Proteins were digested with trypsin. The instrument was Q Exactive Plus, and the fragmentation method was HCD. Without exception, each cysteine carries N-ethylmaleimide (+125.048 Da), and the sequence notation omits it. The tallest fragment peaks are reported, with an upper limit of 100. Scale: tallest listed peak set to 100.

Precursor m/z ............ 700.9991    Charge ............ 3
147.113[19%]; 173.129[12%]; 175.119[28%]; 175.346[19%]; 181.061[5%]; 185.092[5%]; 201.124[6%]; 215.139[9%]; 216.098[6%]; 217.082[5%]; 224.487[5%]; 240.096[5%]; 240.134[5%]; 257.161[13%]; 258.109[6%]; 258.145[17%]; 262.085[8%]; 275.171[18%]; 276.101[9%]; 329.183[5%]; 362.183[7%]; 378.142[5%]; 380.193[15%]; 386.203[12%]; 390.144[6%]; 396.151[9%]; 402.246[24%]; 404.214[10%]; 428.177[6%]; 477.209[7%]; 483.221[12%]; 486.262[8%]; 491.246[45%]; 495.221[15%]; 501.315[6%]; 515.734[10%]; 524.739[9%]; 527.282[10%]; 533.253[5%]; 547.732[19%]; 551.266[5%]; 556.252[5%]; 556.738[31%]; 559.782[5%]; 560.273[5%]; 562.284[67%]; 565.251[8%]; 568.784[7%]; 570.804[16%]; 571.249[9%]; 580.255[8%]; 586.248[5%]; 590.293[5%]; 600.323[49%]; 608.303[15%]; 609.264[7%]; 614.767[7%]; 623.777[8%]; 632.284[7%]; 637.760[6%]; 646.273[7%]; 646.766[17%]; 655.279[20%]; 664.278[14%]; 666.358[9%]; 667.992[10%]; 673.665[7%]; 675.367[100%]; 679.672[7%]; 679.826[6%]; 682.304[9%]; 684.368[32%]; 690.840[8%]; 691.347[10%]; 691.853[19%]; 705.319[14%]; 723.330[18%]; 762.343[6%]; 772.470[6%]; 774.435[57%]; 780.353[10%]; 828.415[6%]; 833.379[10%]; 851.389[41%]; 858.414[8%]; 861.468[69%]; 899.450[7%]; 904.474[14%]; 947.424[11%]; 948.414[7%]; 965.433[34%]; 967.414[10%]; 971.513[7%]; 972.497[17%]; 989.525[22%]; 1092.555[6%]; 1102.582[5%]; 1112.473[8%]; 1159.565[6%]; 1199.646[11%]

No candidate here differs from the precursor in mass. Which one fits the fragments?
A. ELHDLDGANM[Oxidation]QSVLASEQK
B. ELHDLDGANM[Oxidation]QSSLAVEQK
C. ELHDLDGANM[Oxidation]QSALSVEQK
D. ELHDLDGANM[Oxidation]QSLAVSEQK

A.

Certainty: almost certain
Peak annotations:
ion	m/z
y1+	147.113
a2+	215.139
int. QS	216.098
int. SE	217.082
int. EQ-H2O	240.096
y2-H2O+	257.161
int. EQ	258.109
y2-NH3+	258.145
int. NM[Oxidation]	262.085
y2+	275.171
int. M[Oxidation]Q	276.101
y6-H2O++	329.183
b3-H2O+	362.183
b3+	380.193
y3-H2O+	386.203
int. NM[Oxidation]Q	390.144
y3+	404.214
b4-H2O+	477.209
b9++	483.221
y9-H2O++	486.262
y4+	491.246
b4+	495.221
b10-H2O++	547.732
b10++	556.738
y10-H2O++	559.782
y10-NH3++	560.273
y5+	562.284
y10++	568.784
b5-H2O+	590.293
b5+	608.303
b12-H2O++	655.279
b12++	664.278
y6+	675.367
prec-CH4SO+++	679.672
b6-H2O+	705.319
b6+	723.330
b7-H2O+	762.343
y7+	774.435
b7+	780.353
b8-H2O+	833.379
b8+	851.389
y8+	861.468
b9-H2O+	947.424
b9-NH3+	948.414
b9+	965.433
y9-H2O+	971.513
y9-NH3+	972.497
y9+	989.525
b10+	1112.473